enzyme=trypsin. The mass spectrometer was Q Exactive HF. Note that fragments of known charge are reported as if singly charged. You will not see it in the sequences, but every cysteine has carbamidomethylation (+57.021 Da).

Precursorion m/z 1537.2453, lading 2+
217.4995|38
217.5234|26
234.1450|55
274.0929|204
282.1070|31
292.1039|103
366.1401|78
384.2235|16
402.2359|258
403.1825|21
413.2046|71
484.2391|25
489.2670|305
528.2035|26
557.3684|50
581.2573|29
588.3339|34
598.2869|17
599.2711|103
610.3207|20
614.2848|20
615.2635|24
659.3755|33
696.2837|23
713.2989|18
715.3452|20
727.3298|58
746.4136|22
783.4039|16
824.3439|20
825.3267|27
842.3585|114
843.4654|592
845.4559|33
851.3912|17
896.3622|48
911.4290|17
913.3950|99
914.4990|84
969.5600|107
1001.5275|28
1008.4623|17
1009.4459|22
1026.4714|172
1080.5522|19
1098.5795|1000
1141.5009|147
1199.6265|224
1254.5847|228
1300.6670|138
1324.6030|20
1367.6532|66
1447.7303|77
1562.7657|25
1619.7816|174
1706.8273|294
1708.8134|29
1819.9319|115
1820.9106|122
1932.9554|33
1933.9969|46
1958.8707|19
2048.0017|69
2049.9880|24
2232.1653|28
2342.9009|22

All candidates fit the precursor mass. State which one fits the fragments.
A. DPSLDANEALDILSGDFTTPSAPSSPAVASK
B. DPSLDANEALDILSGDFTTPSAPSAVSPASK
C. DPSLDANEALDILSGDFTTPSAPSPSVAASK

Option B: DPSLDANEALDILSGDFTTPSAPSAVSPASK. b and y ion matches: 26 for A, 29 for B and 26 for C.

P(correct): 99%
Peaks accounted for: 234.1450 y2; 282.1070 b3-18; 384.2235 y4-18; 402.2359 y4; 413.2046 b4; 484.2391 int. PSLDA; 489.2670 y5; 581.2573 b6-18; 588.3339 y6; 598.2869 int. PSLDAN; 599.2711 b6; 659.3755 y7; 696.2837 b7-17; 713.2989 b7; 746.4136 y8; 824.3439 b8-18; 825.3267 b8-17; 842.3585 b8; 843.4654 y9; 896.3622 b9-17; 913.3950 b9; 914.4990 y10; 1001.5275 y11; 1008.4623 b10-18; 1009.4459 b10-17; 1026.4714 b10; 1080.5522 y12-18; 1098.5795 y12; 1141.5009 b11; 1199.6265 y13; 1254.5847 b12; 1300.6670 y14; 1367.6532 b13; 1447.7303 y15; 1562.7657 y16; 1619.7816 y17; 1706.8273 y18; 1819.9319 y19; 1932.9554 y20; 1958.8707 b19-17; 2048.0017 y21; 2232.1653 y23